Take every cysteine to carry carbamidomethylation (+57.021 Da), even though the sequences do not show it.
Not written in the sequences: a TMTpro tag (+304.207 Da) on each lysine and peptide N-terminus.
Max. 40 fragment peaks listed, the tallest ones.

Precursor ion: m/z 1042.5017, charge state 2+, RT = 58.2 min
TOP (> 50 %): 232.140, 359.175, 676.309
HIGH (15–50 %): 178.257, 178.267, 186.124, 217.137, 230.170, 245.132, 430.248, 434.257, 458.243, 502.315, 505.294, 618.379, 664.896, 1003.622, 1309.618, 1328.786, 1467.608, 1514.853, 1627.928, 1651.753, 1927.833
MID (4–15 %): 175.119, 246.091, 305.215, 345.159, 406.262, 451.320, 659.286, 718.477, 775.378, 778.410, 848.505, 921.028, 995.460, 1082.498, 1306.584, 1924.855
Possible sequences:
- EALCGCSLNVPTMDGR (99%)
Mods: only the fixed ones; Elemental formula: C78[13C]7H143N23[15N]2O29S3; Calculated mass: 2082.9821 Da; Error: +3.2 ppm; Explained intensity: 44%; Protein match: DnaJ homolog subfamily B member 4 (Dnajb4, Q9D832); Location: 260-275; Organism: Mus musculus; Neutral mass: 2082.989 Da; Order not fixed by the main ion series: G5-C6, L8-N9, P11-D14
What each peak is: 175.119 (y(1)), 232.140 (y(2)), 305.215 (tag ion), 345.159 (internal ALC), 406.262 (a(1)), 434.257 (b(1)), 505.294 (b(2)), 618.379 (b(3)), 659.286 (y(6)-NH3), 676.309 (y(6)), 775.378 (y(7)), 778.410 (b(4)), 995.460 (b(6)), 1082.498 (b(7)), 1306.584 (y(12)), 1309.618 (b(9))

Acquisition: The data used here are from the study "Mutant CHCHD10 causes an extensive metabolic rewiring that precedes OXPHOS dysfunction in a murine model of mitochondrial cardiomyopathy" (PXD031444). Source species: Mus musculus. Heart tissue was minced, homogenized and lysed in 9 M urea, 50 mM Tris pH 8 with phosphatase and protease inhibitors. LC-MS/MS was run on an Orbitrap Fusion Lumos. Experimental condition: material: heart. The peptides come from proteins digested with trypsin. Instrument = Orbitrap Fusion Lumos; fragmentation = HCD.